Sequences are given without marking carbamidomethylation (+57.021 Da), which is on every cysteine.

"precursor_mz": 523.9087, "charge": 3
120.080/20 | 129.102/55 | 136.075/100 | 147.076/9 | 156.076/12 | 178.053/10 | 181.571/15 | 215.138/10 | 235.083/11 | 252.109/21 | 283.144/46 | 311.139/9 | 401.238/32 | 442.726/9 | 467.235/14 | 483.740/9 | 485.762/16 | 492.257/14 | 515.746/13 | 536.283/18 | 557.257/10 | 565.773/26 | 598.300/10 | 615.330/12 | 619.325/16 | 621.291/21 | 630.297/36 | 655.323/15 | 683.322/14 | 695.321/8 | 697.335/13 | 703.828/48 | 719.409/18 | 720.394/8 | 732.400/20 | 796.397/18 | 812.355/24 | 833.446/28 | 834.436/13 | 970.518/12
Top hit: YFECHNSTDRIK
How sure: 99%
Calculated monoisotopic mass: 1568.7042 Da; Error: +0.1 ppm; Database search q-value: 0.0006; Protein's organism: Homo sapiens; Observed mass: 1568.704 Da; Residues the ladder does not order: S7-K12
Annotated peaks: Imm-F at 120.080, y1-18 at 129.102, Imm-Y at 136.075, int(HN) at 252.109, a2 at 283.144, b2 at 311.139, y8(2+) at 485.762, y9-17(2+) at 557.257, y9(2+) at 565.773, y10-18(2+) at 621.291, y10(2+) at 630.297, y11-17(2+) at 695.321, y11(2+) at 703.828, y6 at 719.409, y7 at 833.446, y8 at 970.518

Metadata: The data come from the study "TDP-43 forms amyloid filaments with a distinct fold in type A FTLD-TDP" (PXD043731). The material is from Homo sapiens. Digestion: chymotrypsin. Fragmentation: HCD; instrument: Orbitrap Eclipse.